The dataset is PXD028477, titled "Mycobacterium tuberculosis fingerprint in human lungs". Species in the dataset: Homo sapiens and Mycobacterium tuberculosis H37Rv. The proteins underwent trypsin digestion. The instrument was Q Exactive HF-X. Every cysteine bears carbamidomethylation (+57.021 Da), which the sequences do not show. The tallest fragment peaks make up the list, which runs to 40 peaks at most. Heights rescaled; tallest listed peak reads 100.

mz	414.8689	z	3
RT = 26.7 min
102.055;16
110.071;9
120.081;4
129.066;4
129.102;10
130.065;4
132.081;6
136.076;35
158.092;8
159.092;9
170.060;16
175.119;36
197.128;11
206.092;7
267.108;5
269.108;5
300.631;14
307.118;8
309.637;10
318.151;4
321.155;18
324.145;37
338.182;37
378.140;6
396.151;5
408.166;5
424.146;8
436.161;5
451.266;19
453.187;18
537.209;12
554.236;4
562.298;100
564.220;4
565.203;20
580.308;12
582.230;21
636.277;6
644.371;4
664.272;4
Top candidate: WHEEVE(-h2o)IYR
Match confidence: 0.90
Mass error: +1.6 ppm; Share of listed intensity explained: 68%; Bonds covered: 7 of 8; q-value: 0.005; Taxon: Bos taurus; Neutral mass: 1241.585 Da
Fragment assignments:
102.055;16 (Imm-E)
110.071;9 (Imm-H)
120.081;4 (?)
129.066;4 (?)
129.102;10 (?)
130.065;4 (?)
132.081;6 (?)
136.076;35 (Imm-Y)
158.092;8 (y1-NH3)
159.092;9 (Imm-W)
170.060;16 (?)
175.119;36 (y1)
197.128;11 (?)
206.092;7 (?)
267.108;5 (internal HE)
269.108;5 (?)
300.631;14 (?)
307.118;8 (?)
309.637;10 (?)
318.151;4 (?)
321.155;18 (y2-NH3)
324.145;37 (b2)
338.182;37 (y2)
378.140;6 (internal HEE-H2O)
396.151;5 (internal HEE)
408.166;5 (?)
424.146;8 (?)
436.161;5 (?)
451.266;19 (y3)
453.187;18 (b3)
537.209;12 (?)
554.236;4 (a4)
562.298;100 (y4)
564.220;4 (b4-H2O)
565.203;20 (?)
580.308;12 (?)
582.230;21 (b4)
636.277;6 (?)
644.371;4 (?)
664.272;4 (?)